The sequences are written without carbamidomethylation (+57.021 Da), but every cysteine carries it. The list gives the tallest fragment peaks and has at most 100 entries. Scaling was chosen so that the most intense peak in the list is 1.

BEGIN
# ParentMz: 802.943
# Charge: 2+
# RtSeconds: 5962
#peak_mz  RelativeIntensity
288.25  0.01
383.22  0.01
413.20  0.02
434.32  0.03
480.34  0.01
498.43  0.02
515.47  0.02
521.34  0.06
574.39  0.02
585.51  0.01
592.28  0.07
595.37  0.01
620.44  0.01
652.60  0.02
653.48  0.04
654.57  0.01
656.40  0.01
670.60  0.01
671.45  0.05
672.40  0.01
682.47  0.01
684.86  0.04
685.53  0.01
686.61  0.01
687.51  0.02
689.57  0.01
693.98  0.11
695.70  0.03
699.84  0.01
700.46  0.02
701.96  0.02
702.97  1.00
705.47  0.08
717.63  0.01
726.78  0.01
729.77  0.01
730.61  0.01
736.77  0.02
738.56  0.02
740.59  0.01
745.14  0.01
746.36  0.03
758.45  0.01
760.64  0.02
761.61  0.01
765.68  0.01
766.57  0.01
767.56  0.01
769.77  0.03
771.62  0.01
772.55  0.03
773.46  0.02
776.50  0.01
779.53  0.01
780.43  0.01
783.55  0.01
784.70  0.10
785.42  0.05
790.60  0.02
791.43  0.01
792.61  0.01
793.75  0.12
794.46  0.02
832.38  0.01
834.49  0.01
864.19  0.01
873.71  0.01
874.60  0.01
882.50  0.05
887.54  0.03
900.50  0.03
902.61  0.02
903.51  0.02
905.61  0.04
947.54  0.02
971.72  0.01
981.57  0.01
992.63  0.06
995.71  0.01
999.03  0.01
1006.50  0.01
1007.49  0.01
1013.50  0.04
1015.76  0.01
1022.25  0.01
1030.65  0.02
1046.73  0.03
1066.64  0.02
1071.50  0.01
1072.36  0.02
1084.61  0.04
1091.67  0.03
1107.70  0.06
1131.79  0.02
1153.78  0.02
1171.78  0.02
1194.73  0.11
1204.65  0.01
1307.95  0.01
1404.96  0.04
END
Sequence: LSPLSDSTVLASSLSK
Certainty: 99%
Modified residues: none
Calculated monoisotopic mass: 1603.8669 Da
Intensity explained: 59%
Backbone bonds with an ion: 10 of 15
Source protein: Malate-2H(+)/Na(+)-lactate antiporter (mleN, P54571)
Location: 166-181
Taxon: Bacillus subtilis
Observed mass: 1603.871 Da
Peak annotations: [(434.32, "y4"), (521.34, "y5"), (592.28, "y6"), (705.47, "y7"), (905.61, "y9"), (992.63, "y10"), (1107.70, "y11"), (1194.73, "y12"), (1404.96, "y14"), (702.97, "y14++"), (746.36, "y15++"), (498.43, "b5"), (900.50, "b9"), (1013.50, "b10"), (1084.61, "b11"), (887.54, "y9-H2O"), (693.98, "y14-H2O++"), (882.50, "b9-H2O"), (1066.64, "b11-H2O"), (793.75, "parent-H2O++")]

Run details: Organism: Bacillus subtilis subsp. subtilis str. 168. The sample: strain: 168 trp+; material: cells; extract: trypsin digest; method: LTQ Orbitrap Elite, CID. Cleaved with trypsin. Fragmentation = CID. Fragment m/z values are accurate only to about 0.5.